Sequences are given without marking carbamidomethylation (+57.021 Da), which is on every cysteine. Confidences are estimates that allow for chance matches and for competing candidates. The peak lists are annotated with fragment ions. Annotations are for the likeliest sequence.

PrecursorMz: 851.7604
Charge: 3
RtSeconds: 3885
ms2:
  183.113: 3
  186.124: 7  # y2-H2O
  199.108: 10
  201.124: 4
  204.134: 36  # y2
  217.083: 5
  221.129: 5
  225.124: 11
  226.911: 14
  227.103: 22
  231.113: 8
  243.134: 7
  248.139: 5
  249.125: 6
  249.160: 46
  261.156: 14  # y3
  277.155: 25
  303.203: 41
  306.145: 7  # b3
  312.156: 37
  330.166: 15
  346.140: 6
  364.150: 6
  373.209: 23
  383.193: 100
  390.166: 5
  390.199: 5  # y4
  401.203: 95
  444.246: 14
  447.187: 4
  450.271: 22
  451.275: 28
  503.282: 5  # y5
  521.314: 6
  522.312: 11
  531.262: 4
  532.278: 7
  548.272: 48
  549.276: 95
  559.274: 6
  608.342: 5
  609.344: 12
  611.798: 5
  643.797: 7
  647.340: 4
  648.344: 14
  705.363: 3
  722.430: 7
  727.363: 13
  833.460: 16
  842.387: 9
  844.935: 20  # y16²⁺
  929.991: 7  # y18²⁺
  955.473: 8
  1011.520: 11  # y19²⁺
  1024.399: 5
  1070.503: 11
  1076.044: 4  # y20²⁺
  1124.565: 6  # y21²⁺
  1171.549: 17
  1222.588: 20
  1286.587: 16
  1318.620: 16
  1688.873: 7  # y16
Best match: AAYPEYGLPETSRTLCAGILEGGK 90%
Modifications: only the fixed ones
Elemental formula: C112H177N29O37S
Calculated mass: 2552.2581 Da
Precursor mass error: +0.5 ppm
Bond coverage: 9 of 23
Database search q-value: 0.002
Observed mass: 2552.259 Da
Order taken from the database: A1-Y3, G7-L8, P9-I19, G23-K24

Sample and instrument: Proteins were proteolysed with trypsin. Fragmentation was carried out by HCD, with Orbitrap Exploris 480 as the instrument.